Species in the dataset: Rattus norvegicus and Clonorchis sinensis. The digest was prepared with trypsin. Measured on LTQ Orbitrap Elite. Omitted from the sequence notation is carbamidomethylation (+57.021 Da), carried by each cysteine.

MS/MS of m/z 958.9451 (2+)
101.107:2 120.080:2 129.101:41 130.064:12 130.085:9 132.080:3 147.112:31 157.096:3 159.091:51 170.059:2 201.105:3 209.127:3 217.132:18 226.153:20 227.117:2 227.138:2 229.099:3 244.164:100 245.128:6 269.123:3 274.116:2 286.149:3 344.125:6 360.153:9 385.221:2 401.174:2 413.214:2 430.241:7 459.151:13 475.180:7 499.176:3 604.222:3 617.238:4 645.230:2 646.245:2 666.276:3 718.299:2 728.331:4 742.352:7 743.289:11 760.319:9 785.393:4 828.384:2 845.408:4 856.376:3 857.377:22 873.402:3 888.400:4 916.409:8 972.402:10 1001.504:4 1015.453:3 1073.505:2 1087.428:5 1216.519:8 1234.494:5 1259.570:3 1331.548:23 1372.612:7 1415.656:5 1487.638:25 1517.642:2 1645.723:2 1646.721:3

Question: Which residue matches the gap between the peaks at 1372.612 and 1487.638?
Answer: Gap: 115.026 | Match: aspartate (D) | Residue mass: 115.027

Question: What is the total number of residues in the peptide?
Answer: It has 16 residues.

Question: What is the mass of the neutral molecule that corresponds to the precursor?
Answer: 1915.876 Da, from (m/z − 1.00728) × 2.

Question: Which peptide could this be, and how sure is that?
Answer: {"GVPFDDERIPMDDWPK": "firm"}

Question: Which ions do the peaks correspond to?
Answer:
- 101.107: Imm-K
- 120.080: Imm-F
- 129.101: a2+
- 130.085: y1-NH3+
- 147.112: y1+
- 157.096: b2+
- 159.091: Imm-W
- 201.105: PM-CO internal
- 217.132: PF-CO internal
- 226.153: a3+
- 227.138: y2-NH3+
- 229.099: PM internal
- 244.164: y2+
- 245.128: PF internal
- 286.149: ER internal
- 344.125: PMD internal
- 360.153: PFD internal
- 401.174: DER internal
- 413.214: y3-NH3+
- 430.241: y3+
- 459.151: PMDD internal
- 475.180: PFDD internal
- 604.222: PFDDE internal
- 645.230: PMDDW internal
- 760.319: PFDDER internal
- 916.409: b8+
- 1372.612: b12+
- 1487.638: b13+
- 1645.723: y13-H2O+
- 1646.721: y13-H2O+ isotope

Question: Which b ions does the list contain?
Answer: b2, b8, b12 and b13.